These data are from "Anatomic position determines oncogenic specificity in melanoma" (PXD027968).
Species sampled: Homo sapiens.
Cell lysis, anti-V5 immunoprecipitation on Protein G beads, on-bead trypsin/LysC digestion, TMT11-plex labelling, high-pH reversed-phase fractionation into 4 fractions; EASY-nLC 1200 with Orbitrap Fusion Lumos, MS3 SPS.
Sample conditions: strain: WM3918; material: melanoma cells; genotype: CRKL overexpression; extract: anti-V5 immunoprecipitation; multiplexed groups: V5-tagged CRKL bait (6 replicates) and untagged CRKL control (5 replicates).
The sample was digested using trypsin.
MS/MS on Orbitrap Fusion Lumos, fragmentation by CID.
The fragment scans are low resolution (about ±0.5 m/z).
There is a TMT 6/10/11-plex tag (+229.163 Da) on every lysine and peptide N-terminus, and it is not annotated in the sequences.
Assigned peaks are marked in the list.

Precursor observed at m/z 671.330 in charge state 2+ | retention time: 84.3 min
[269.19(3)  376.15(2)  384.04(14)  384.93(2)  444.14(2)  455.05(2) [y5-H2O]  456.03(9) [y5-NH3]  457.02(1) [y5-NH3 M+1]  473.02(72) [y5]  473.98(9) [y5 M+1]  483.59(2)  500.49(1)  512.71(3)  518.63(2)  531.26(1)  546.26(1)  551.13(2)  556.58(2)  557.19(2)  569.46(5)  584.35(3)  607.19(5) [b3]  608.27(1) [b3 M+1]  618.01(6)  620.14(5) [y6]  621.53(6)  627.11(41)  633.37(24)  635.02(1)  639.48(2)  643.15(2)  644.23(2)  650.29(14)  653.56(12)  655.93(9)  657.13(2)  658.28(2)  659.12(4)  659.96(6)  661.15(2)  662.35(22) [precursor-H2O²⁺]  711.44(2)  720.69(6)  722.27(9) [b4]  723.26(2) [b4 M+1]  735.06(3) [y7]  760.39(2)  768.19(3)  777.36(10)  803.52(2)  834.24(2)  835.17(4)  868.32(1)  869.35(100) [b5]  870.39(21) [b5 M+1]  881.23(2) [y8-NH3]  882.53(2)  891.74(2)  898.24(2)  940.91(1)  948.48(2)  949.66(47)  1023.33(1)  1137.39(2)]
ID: TLYDFPGNDA (99%)
Elemental formula: C58[13C]4H89N12[15N]O20
Bonds covered: 3 of 9
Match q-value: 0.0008
Protein: Crk-like protein (CRKL, P46109)
Location: 130-139
Organism: Homo sapiens
Observed mass: 1340.645 Da
Specificity: one end was not made by the enzyme